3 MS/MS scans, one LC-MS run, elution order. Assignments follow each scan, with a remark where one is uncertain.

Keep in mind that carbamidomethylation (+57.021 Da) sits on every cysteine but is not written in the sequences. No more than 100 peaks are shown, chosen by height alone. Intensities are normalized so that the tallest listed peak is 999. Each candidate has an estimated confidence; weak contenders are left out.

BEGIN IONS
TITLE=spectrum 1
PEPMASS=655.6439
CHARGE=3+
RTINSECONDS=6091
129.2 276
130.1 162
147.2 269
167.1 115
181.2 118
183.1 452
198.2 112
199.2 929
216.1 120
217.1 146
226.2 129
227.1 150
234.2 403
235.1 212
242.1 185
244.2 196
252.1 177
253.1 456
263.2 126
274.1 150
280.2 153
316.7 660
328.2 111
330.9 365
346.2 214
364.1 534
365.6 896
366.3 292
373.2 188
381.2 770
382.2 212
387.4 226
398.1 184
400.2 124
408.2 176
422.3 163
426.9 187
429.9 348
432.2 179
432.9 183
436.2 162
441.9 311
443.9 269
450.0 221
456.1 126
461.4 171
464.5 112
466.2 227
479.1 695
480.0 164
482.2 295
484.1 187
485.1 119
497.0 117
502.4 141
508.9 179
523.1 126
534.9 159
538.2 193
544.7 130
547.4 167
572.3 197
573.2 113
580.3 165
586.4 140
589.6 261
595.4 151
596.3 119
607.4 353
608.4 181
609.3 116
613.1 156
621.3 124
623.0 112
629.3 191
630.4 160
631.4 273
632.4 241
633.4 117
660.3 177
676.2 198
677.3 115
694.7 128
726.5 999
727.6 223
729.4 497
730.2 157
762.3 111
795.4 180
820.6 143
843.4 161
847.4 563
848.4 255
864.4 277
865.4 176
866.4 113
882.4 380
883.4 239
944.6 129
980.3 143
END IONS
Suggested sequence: LIHDKS[Phospho]PISS[Phospho]PFTFSK with an M+1 precursor
Confidence: 95%
Next best: n/a
Formula: C84H132N20O30P2; Calculated monoisotopic mass: 1962.8893 Da; Intensity explained: 30%; Observed mass: 1963.910 Da (M+1 peak)
Fragment ions: y1 = 147.2 | a2 = 199.2 | b2 = 227.1 | y2 = 234.2 | b3 or y6^2+ = 364.1 | y3 = 381.2 | y3 13C = 382.2 | y8-H3PO4^2+ = 441.9 | b8-H3PO4^2+ = 443.9 | b4 = 479.1 | b4 13C = 480.0 | y4 = 482.2 | b5 = 607.4 | b5 13C = 608.4 | y5 = 629.3 | y6 = 726.5 | y6 13C = 727.6 | y7-H3PO4 = 795.4 | y8 = 980.3

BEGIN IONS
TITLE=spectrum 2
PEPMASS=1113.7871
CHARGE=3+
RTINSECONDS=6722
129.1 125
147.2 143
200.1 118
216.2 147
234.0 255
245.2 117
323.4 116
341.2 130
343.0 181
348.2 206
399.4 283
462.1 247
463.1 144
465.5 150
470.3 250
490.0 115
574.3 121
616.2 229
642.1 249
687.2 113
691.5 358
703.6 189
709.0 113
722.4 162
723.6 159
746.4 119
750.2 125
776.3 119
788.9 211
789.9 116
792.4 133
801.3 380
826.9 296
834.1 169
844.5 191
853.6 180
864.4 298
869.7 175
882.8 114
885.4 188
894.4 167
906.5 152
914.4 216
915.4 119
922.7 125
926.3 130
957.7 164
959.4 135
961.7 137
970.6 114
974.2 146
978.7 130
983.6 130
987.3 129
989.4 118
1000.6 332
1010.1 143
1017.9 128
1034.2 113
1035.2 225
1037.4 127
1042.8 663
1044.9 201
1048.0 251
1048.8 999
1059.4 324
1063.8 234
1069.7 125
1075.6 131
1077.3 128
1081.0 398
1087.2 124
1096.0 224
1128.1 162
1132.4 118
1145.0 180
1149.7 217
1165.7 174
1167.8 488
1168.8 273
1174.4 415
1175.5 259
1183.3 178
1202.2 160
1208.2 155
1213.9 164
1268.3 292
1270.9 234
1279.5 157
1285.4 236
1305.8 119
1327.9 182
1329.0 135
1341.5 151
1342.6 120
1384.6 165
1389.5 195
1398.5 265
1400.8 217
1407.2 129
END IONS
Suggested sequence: RIEAFS[Phospho]DEEDFNETDNDRADS[Phospho]FINNSK with an M+1 precursor
Confidence: 85%
Next best: RIEAFS[Phospho]DEEDFNET[Phospho]DNDRADSFINNSK with an M+1 precursor, probability 15%
Localization is not certain.
Formula: C132H198N38O60P2; Calculated monoisotopic mass: 3337.3086 Da; Intensity explained: 26%; Observed mass: 3338.339 Da (M+1 peak)
Fragment ions for the leading candidate: a1 or y1-H2O = 129.1 | y1 = 147.2 | b3^2+ = 200.1 | y2 = 234.0 | y3 = 348.2 | b3 = 399.4 | y4 = 462.1 | b4 = 470.3 | y6 = 722.4 | b7-H3PO4 = 801.3 | y8-H3PO4 = 906.5 | y17^2+ = 1034.2 | y18-H3PO4^2+ = 1042.8 | b9-H3PO4 = 1059.4 | y9 = 1075.6 | precursor-H3PO4^3+ = 1081.0 | b18^2+ = 1132.4 | b19^2+ = 1167.8 | b10-H3PO4 = 1174.4 | b10-H3PO4 13C = 1175.5

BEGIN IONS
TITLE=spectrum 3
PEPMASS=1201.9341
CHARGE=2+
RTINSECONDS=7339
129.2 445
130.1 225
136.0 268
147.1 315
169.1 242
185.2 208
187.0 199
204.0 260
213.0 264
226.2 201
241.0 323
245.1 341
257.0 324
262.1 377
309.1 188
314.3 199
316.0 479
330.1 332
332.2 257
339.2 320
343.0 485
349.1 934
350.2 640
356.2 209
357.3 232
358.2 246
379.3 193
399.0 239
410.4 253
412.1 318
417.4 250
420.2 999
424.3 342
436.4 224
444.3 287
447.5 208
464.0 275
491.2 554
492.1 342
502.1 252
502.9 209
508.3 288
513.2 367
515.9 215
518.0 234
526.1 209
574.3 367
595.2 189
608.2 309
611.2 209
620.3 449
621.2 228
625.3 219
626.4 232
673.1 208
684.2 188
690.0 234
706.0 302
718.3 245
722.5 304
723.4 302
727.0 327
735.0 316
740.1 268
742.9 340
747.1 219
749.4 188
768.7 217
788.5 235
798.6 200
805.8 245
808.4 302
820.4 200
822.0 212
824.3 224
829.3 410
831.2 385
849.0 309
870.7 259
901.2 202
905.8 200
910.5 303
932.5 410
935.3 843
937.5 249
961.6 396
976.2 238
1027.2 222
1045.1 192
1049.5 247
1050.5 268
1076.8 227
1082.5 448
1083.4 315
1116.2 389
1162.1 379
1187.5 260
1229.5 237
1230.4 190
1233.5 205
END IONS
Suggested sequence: ES[Phospho]DEDSDADEFFDAEEAASDK with an M+1 precursor
Confidence: 65%
Next best: ESDEDS[Phospho]DADEFFDAEEAASDK with an M+1 precursor, probability 35%
Localization is not certain.
Observed mass: 2401.854 Da (M+1 peak)
Fragment ions for the leading candidate: y1-H2O = 129.2 | y1 = 147.1 | y2 = 262.1 | y3 = 349.1 | b3 = 412.1 | y4 = 420.2 | y5 = 491.2 | a4 = 513.2 | y6 = 620.3 | y6 13C = 621.2 | y7 = 749.4 | y8 = 820.4 | b8-H3PO4 = 831.2 | a8 = 901.2 | y9 = 935.3 | y10 = 1082.5 | y10 13C = 1083.4 | y11 = 1229.5 | y11 13C = 1230.4

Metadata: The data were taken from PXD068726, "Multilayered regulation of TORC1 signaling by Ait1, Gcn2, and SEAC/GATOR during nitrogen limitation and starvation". The biological source of the sample is Saccharomyces cerevisiae. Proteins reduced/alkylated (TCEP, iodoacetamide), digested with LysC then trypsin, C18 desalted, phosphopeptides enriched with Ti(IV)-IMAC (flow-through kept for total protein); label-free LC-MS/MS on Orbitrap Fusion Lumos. Digested with trypsin. The mass spectrometer used for acquisition was Orbitrap Fusion Lumos. Fragment m/z values are accurate only to about 0.5.